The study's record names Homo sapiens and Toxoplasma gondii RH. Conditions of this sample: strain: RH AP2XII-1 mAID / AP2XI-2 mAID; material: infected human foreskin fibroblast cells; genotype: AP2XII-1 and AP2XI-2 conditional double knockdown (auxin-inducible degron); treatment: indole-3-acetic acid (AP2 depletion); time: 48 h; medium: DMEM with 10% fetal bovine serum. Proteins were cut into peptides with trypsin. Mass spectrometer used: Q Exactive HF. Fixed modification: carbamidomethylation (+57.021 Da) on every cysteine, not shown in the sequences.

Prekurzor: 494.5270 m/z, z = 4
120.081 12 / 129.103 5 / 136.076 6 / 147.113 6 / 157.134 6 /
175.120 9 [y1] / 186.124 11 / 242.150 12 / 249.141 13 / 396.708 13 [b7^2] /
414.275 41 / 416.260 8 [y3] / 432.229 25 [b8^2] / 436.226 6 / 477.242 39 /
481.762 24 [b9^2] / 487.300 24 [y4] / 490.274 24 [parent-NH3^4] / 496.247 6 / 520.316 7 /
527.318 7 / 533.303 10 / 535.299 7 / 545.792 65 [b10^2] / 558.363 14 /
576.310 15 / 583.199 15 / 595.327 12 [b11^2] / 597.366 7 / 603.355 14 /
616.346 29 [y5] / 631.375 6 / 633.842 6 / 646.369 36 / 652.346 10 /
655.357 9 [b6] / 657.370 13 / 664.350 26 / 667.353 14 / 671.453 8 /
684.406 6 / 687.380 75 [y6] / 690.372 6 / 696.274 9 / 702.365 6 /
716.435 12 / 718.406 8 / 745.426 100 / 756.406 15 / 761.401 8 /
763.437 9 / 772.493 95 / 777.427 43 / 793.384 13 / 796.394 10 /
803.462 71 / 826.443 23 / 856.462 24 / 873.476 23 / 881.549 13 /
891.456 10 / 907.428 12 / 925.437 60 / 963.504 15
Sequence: RVVGQDHAVQVVAEAIQR
Est. probability: 99%
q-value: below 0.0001
Observed mass: 1974.079 Da